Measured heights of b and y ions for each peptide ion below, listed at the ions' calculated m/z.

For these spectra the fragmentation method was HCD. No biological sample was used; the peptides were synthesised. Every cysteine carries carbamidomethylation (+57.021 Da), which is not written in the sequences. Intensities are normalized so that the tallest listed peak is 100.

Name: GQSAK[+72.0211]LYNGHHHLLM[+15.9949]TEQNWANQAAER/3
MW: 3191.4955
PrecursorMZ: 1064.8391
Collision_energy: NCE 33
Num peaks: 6
175.119 100 y1+
186.087 28 b2+
304.162 25 y2+
329.182 17 b6++
544.273 65 b5+
1059.497 37 y9+

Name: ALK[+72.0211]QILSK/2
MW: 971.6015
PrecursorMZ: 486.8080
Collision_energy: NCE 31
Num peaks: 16
147.113 23 y1+
185.128 33 b2+
234.145 49 y2+
347.229 30 y3+
370.239 1 b6++
385.245 27 b3+
394.747 27 y6++
451.289 29 y7++
460.313 22 y4+
513.303 7 b4+
588.372 41 y5+
626.387 9 b5+
739.471 2 b6+
788.488 100 y6+
826.503 1 b7+
901.572 6 y7+

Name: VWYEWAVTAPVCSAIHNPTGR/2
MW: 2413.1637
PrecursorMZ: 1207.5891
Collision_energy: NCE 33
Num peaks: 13
175.119 13 y1+
286.155 21 b2+
430.241 24 y4+
544.284 19 y5+
578.261 16 b4+
681.343 14 y6+
764.340 10 b5+
835.377 15 b6+
1308.648 100 y12+
1379.685 43 y13+
1480.733 54 y14+
1579.801 17 y15+
1650.838 18 y16+

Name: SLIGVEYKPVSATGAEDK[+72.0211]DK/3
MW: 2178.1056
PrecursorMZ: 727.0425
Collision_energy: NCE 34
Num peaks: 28
147.113 14 y1+
201.123 59 b2+
262.140 12 y2+
314.207 6 b3+
371.229 13 b4+
417.696 2 y7++
462.256 14 y3+
468.219 3 y8++
470.297 2 b5+
577.283 18 y4+
645.315 8 y12++
706.325 15 y5+
709.362 10 y13++
762.403 2 b7+
777.362 13 y6+
790.894 3 y14++
834.384 45 y7+
855.415 4 y15++
904.949 3 y16++
933.460 16 y17++
935.432 27 y8+
990.002 7 y18++
1006.469 11 y9+
1093.501 31 y10+
1192.569 5 y11+
1289.622 100 y12+
1417.717 7 y13+
1580.780 3 y14+

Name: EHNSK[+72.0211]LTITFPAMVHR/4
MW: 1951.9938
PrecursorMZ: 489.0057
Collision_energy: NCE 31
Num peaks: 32
156.593 1 y2++
175.119 40 y1+
191.079 1 b3++
206.127 3 y3++
267.109 17 b2+
271.647 4 y4++
307.166 2 y5++
312.178 11 y2+
334.654 4 b5++
355.692 79 y6++
381.152 10 b3+
391.196 4 b6++
411.246 24 y3+
415.215 4 b10+++
429.226 32 y7++
441.719 4 b7++
468.184 10 b4+
498.261 5 b8++
536.292 8 y9++
542.287 21 y4+
548.785 1 b9++
613.324 17 y5+
668.300 18 b5+
710.377 100 y6+
781.384 8 b6+
821.419 1 b14++
857.445 11 y7+
882.432 5 b7+
912.483 1 y15++
958.493 23 y8+
995.516 1 b8+
1071.577 1 y9+

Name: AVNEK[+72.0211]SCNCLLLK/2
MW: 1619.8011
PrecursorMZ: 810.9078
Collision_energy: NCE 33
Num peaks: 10
147.113 79 y1+
171.113 88 b2+
260.197 100 y2+
285.156 73 b3+
373.281 65 y3+
414.198 41 b4+
486.365 32 y4+
614.314 19 b5+
701.346 6 b6+
1450.703 53 y11+

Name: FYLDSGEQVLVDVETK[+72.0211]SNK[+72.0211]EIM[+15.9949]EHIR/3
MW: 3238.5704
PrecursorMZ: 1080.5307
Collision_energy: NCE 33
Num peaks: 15
175.119 66 y1+
288.203 26 y2+
311.139 100 b2+
424.223 11 b3+
425.262 32 y3+
554.305 16 y4+
701.340 21 y5+
814.424 28 y6+
937.470 13 y14++
943.467 41 y7+
1044.518 16 y16++
1143.583 15 y8+
1344.658 45 y10+
1645.821 23 y12+
1774.864 20 y13+

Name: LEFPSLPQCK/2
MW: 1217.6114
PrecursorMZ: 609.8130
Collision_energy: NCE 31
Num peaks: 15
147.113 32 y1+
243.134 100 b2+
307.143 17 y2+
323.173 2 y5++
390.202 2 b3+
415.215 40 y7++
435.202 6 y3+
487.255 1 b4+
488.750 29 y8++
532.255 77 y4+
645.339 6 y5+
732.371 26 y6+
829.424 71 y7+
976.492 28 y8+
1105.535 7 y9+

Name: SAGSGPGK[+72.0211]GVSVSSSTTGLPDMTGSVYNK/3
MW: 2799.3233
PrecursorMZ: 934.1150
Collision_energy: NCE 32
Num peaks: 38
131.081 8 y2++
147.113 15 y1+
159.076 14 b2+
216.098 7 b3+
261.156 16 y2+
303.130 12 b4+
360.151 8 b5+
424.219 16 y3+
457.204 7 b6+
479.235 2 b11++
507.732 1 y9++
514.226 2 b7+
523.287 7 y4+
556.258 31 y10++
572.286 12 b13++
612.800 5 y11++
615.802 1 b14++
641.311 6 y12++
659.318 1 b15++
667.341 13 y6+
691.835 3 y13++
714.342 18 b8+
742.359 11 y14++
768.389 10 y7+
771.363 15 b9+
899.429 16 y8+
1014.456 14 y9+
1056.532 15 b12+
1111.509 100 y10+
1143.564 1 b13+
1221.097 2 y24++
1224.593 5 y11+
1230.596 1 b14+
1281.614 13 y12+
1317.628 2 b15+
1382.662 5 y13+
1576.745 6 b18+
1689.829 1 b19+

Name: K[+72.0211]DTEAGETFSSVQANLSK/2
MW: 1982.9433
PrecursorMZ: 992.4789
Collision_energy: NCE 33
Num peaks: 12
147.113 68 y1+
234.145 45 y2+
316.150 87 b2+
347.229 37 y3+
417.198 95 b3+
532.309 56 y5+
660.367 53 y6+
933.500 100 y9+
1080.568 60 y10+
1181.616 63 y11+
1367.680 100 y13+
1438.717 71 y14+

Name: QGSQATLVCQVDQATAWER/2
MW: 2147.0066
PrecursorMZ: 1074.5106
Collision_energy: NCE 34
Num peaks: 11
175.119 100 y1+
186.087 16 b2+
273.119 31 b3+
304.162 24 y2+
490.241 15 y3+
561.278 22 y4+
861.421 48 y7+
976.448 20 y8+
1075.517 78 y9+
1363.606 52 y11+
1462.674 40 y12+

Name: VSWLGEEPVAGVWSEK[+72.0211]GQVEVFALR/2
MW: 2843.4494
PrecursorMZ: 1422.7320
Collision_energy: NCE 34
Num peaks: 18
175.119 58 y1+
288.203 22 y2+
359.240 24 y3+
373.187 34 b3+
486.271 30 b4+
506.309 46 y4+
605.377 39 y5+
734.420 32 y6+
833.488 29 y7+
1018.568 72 y9+
1068.536 12 b10+
1218.684 32 y10+
1347.727 25 y11+
1434.759 72 y12+
1620.838 100 y13+
1719.906 15 y14+
1776.928 42 y15+
1847.965 36 y16+